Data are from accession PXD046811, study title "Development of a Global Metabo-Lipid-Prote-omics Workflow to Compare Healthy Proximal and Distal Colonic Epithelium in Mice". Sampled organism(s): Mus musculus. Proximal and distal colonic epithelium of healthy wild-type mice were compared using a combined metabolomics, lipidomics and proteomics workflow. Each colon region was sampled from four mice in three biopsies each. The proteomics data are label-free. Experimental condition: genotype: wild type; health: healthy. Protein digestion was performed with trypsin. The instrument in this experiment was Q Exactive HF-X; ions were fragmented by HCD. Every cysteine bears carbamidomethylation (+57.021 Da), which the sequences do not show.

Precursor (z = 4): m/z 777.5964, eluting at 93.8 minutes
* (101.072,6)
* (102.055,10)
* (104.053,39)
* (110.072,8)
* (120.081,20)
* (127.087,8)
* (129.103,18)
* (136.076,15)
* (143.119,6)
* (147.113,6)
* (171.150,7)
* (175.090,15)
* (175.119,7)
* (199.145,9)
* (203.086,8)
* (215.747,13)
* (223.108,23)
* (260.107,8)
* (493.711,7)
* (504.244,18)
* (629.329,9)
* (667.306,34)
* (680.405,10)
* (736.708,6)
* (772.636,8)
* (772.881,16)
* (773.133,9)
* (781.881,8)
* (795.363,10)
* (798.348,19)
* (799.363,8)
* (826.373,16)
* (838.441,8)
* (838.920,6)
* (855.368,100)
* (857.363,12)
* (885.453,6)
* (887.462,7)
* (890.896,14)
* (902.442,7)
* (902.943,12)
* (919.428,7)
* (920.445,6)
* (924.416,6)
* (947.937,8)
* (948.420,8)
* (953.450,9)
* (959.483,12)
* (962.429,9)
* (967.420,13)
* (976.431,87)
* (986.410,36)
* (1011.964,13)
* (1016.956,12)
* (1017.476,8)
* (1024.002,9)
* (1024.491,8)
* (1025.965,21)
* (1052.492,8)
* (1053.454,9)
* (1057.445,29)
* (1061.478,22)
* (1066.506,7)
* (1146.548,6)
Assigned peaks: {"147.11": "y1+", "504.24": "y4+", "667.31": "y5+", "798.35": "y6+", "855.37": "y7+", "986.41": "y8+", "493.71": "y8++", "1057.45": "y9+", "629.33": "b6+", "1024.49": "b9+", "826.37": "b14++", "890.90": "b15++", "976.43": "b18++", "1025.97": "b19++", "1061.48": "b20++", "129.10": "y1-H2O+", "967.42": "b18-H2O++", "1016.96": "b19-H2O++", "1052.49": "b20-H2O++", "175.09": "internal-AM-CO", "203.09": "internal-AM", "260.11": "internal-AMG", "101.07": "immonium Q", "102.06": "immonium E", "104.05": "immonium M", "110.07": "immonium H", "120.08": "immonium F", "136.08": "immonium Y"}
Ranked matches:
1. DGTQKVTYMVHDFEEGGGVAMGMYNQDK (very likely)
Elemental formula: C132H199N35O46S3
Calculated mass: 3106.3471 Da
Error: +3.0 ppm
Bond coverage: 12 of 27
Organism: Mus musculus
Measured neutral mass: 3106.356 Da
Residues the ladder does not order: D1-V6, T7-M9, V10-E14, N25-D27